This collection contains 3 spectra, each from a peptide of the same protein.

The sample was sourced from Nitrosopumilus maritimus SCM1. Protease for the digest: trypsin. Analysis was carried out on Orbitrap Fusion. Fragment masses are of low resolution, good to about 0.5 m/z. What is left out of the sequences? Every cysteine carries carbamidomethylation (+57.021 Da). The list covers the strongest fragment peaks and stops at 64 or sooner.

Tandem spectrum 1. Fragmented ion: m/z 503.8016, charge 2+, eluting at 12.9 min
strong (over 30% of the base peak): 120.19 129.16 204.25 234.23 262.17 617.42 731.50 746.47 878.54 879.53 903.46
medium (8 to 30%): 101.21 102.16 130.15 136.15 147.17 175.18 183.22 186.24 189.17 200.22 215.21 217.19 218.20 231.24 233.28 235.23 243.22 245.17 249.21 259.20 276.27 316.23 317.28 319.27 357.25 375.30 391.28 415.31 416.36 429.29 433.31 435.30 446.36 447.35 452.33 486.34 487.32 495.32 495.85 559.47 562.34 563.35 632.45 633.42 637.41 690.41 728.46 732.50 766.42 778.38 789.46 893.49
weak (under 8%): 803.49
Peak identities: 147.17 y1, 204.25 y2, 317.28 y3, 416.36 y4, 632.45 y6, 731.50 y7, 878.54 y8, 276.27 b2, 375.30 b3, 690.41 b6, 803.49 b7, 129.16 y1-H2O, 259.20 b2-NH3, 357.25 b3-H2O, 101.21 a1, 120.19 imm. F, 633.42 y6 isotope, 732.50 y7 isotope, 879.53 y8 isotope
Best hit: KFVSEVIGK, probability 99%

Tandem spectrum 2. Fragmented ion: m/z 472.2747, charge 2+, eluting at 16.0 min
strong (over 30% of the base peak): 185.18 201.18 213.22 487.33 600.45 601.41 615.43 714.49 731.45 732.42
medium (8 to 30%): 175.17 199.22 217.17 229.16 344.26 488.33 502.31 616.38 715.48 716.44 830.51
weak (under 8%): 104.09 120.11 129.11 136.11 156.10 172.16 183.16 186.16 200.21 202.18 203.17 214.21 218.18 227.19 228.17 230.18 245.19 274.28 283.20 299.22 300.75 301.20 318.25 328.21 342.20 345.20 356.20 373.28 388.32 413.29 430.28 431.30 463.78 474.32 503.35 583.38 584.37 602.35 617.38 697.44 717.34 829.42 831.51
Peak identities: 175.17 y1, 373.28 y3, 430.28 y4, 487.33 y5, 600.45 y6, 300.75 y6++, 731.45 y7, 830.51 y8, 213.22 b2, 344.26 b3, 356.20 y3-NH3, 413.29 y4-NH3, 583.38 y6-NH3, 185.18 a2, 104.09 imm. M, 488.33 y5 isotope, 732.42 y7 isotope, 831.51 y8 isotope
Best hit: IVMIGGPTR, probability 99%

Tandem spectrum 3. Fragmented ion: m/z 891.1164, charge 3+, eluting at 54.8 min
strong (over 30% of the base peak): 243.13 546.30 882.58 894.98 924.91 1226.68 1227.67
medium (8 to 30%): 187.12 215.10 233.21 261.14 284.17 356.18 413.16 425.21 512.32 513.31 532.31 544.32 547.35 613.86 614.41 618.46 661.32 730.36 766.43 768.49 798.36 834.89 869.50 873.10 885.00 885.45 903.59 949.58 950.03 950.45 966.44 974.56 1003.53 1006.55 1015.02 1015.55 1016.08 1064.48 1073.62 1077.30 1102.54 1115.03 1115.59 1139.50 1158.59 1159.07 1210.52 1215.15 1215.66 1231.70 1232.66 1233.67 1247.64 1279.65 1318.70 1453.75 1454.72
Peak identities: 546.30 y6, 661.32 y7, 798.36 y8, 869.50 y9, 1226.68 y12, 613.86 y12++, 1453.75 y14, 834.89 y16++, 885.00 y17++, 949.58 y18++, 1015.02 y19++, 1064.48 y20++, 1115.03 y21++, 1158.59 y22++, 1215.15 y23++, 1279.65 y24++, 243.13 b2, 356.18 b3, 544.32 b5, 903.59 b8, 425.21 b4-H2O, 215.10 a2, 547.35 y6 isotope, 1454.72 y14 isotope
Best hit: IELSTVMETDVNLPFIAHDPSSGAK, probability 99%

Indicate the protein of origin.
Chaperone protein DnaK (dnaK, A9A135).

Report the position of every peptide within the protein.
IELSTVMETDVNLPFIAHDPSSGAK (247-271), IVMIGGPTR (314-322), KFVSEVIGK (328-336).

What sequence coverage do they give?
7% coverage, from 43 of 636 residues.